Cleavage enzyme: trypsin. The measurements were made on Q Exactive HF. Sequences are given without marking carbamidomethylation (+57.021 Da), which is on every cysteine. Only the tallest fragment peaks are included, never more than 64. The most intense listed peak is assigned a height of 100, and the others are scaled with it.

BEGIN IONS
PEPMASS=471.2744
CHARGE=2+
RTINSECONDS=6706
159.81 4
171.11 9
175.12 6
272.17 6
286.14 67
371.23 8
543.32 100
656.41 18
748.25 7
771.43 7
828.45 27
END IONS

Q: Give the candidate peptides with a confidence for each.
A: LGDLPGLTR - 0.99

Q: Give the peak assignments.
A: 175.12 y1 | 543.32 y5 | 272.17 y5^2+ | 656.41 y6 | 771.43 y7 | 828.45 y8 | 171.11 b2 | 286.14 b3

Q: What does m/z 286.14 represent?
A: Ion: b3. m/z: 286.14. Corresponds to the first 3 residues (LGD), charge 1+.

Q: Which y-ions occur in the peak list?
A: y1, y5, y6, y7 and y8.